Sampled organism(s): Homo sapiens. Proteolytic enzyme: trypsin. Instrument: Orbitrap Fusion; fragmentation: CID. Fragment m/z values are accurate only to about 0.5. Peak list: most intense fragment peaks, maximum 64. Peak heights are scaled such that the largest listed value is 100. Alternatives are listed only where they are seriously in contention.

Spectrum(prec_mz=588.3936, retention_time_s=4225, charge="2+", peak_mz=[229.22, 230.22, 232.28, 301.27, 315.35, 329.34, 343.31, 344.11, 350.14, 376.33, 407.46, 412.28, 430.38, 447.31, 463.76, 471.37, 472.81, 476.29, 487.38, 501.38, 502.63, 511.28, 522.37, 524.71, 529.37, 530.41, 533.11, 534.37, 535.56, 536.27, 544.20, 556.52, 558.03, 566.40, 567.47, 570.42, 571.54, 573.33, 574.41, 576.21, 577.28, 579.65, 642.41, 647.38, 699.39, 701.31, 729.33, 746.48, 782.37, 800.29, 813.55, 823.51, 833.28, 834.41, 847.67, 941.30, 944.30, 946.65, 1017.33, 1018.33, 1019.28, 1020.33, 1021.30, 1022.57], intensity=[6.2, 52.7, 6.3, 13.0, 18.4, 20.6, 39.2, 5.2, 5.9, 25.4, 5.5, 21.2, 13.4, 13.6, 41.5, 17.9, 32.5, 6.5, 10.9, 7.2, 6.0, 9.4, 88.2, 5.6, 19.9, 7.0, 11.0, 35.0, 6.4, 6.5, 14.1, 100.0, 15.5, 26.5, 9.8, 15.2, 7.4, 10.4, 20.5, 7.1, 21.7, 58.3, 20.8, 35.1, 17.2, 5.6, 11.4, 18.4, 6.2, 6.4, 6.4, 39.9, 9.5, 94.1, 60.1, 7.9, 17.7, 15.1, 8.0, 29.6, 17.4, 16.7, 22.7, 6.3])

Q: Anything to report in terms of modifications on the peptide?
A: Yes, list a TMT 6/10/11-plex tag on the N-terminus and a TMT 6/10/11-plex tag on K7.

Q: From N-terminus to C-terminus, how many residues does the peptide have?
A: 7 residues.

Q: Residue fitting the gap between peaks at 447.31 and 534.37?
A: Gap: 87.06 | Match: serine (S) | Residue mass: 87.03

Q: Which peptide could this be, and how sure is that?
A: (+229.16)-VTVLSAK(+229.16)
P(correct): 0.99

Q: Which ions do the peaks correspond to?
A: 301.27 -> a1, 329.34 -> b1, 376.33 -> y1, 412.28 -> b2-H2O, 430.38 -> b2, 447.31 -> y2, 501.38 -> a3, 511.28 -> b3-H2O, 529.37 -> b3, 530.41 -> b3 13C, 534.37 -> y3, 535.56 -> y3 13C, 579.65 -> precursor-H2O++, 642.41 -> b4, 647.38 -> y4, 746.48 -> y5, 782.37 -> b6-H2O, 847.67 -> y6